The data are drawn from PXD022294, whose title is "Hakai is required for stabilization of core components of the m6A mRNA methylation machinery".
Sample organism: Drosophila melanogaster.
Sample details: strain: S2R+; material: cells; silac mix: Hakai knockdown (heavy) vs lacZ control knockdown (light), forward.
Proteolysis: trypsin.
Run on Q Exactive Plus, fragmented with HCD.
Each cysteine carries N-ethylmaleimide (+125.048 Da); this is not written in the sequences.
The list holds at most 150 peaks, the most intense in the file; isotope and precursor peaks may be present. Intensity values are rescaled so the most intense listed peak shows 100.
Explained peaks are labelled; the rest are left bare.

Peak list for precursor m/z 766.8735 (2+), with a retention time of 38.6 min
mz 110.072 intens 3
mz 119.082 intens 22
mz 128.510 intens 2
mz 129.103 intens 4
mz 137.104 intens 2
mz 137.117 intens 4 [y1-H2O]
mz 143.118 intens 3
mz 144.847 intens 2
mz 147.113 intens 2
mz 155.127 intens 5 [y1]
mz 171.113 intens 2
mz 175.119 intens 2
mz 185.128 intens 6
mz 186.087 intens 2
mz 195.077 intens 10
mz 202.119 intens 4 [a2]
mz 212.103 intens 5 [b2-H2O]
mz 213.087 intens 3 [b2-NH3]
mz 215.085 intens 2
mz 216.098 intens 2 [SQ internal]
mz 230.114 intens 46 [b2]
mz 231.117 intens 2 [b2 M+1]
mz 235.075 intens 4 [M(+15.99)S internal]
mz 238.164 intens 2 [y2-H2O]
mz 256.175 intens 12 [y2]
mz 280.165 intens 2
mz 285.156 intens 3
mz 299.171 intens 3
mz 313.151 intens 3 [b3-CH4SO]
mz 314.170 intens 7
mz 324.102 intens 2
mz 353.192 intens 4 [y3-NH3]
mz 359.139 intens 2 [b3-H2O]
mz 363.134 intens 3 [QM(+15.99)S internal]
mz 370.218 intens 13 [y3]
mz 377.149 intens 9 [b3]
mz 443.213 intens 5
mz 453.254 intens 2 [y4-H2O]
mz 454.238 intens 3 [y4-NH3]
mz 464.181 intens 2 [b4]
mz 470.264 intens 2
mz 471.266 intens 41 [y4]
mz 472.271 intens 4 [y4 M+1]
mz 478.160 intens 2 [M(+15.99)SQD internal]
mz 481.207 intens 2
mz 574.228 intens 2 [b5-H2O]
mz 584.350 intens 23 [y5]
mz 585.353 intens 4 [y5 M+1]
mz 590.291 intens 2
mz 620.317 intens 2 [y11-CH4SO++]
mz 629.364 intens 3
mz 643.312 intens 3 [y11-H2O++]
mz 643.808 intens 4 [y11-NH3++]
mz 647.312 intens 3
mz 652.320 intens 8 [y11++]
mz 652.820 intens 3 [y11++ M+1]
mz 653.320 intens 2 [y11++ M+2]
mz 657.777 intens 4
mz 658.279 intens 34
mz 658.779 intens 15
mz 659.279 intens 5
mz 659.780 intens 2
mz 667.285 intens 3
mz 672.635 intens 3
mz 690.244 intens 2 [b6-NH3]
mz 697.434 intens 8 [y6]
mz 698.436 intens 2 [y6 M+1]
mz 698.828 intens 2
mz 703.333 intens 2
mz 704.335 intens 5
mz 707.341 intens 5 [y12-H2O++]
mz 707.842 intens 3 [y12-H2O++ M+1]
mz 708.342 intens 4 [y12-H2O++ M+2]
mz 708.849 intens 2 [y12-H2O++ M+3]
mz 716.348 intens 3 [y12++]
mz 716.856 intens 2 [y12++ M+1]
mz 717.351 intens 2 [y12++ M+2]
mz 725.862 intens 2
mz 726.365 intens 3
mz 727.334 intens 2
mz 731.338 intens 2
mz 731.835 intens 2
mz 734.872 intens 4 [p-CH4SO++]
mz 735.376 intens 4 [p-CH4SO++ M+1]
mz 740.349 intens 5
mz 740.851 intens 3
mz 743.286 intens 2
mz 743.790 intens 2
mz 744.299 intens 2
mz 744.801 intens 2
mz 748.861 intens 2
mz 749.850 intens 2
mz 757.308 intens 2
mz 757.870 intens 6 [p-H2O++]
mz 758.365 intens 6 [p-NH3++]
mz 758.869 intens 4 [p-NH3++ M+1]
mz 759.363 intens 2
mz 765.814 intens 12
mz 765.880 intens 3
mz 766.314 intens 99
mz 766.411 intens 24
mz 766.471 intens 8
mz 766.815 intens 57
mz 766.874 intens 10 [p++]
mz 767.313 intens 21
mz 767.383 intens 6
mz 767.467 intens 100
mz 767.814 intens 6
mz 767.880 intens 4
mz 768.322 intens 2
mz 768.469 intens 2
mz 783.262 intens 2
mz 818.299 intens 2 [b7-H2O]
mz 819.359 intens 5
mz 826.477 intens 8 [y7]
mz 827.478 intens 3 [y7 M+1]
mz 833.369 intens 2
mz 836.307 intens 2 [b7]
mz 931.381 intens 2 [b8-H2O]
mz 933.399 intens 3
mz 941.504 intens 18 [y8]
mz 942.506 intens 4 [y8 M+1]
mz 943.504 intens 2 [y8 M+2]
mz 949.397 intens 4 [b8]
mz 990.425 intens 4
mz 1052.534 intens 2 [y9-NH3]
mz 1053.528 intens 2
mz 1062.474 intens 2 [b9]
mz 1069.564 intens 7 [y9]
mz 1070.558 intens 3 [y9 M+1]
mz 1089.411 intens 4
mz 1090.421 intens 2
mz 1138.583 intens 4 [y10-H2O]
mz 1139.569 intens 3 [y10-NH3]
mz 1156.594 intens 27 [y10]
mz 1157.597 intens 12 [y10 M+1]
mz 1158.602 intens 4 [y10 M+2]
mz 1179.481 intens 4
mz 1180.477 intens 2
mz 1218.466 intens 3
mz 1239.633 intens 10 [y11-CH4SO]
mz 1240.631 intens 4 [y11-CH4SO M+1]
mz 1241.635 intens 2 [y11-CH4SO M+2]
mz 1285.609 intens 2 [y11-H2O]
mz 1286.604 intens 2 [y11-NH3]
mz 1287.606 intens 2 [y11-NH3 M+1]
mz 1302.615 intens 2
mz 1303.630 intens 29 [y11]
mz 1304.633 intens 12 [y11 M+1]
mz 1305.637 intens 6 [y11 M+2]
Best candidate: TQM(+15.99)SQDEIITNTK(+8.01)
Probability correct: 99%
Other contenders: -
Calculated monoisotopic mass: 1531.7279 Da; Error: +2.9 ppm; Bonds covered: 12 of 12; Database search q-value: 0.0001; Observed mass: 1531.732 Da